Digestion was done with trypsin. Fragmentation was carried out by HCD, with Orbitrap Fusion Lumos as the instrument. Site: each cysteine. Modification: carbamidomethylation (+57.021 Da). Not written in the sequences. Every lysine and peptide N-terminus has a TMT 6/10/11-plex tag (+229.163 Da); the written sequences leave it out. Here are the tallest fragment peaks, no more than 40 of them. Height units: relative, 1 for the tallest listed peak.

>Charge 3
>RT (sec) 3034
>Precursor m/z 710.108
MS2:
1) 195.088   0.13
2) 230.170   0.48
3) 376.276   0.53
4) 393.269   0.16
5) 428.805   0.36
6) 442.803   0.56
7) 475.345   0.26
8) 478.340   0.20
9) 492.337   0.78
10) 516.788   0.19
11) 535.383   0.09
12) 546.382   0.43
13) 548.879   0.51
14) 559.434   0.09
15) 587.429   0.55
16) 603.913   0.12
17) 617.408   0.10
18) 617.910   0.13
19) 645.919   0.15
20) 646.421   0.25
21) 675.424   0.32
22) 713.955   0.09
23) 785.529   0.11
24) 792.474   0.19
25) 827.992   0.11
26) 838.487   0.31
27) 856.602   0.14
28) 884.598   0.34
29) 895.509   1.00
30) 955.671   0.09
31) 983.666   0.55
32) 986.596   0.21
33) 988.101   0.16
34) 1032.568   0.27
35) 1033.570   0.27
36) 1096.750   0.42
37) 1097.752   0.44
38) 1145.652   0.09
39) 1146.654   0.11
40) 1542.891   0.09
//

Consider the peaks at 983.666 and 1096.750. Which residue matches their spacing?
A gap of 113.084 fits leucine or isoleucine (L/I), residue mass 113.084.

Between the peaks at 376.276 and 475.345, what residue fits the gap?
The residue matching the gap of 99.069 is valine (V), residue mass 99.068.

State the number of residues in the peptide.
The peptide has 13 residues.

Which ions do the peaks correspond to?
195.088 is internal HG, 230.170 is whole tag, 376.276 is y(1), 393.269 is b(3)^2, 442.803 is b(4)^2, 475.345 is y(2), 492.337 is b(5)^2, 516.788 is y(7)^2, 546.382 is y(3), 548.879 is b(6)^2, 559.434 is a(1), 587.429 is b(1), 617.408 is b(7)^2, 617.910 is b(7)^2 M+1, 645.919 is b(8)^2, 675.424 is y(4), 785.529 is b(3), 838.487 is y(5), 856.602 is a(4), 884.598 is b(4), 895.509 is y(6), 955.671 is a(5), 983.666 is b(5), 1032.568 is y(7), 1033.570 is y(7) M+1, 1096.750 is b(6), 1097.752 is b(6) M+1, 1145.652 is y(8), 1146.654 is y(8) M+1

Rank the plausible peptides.
KPTVVLHGYEAVK
Confidence: 0.99
Next best: none in contention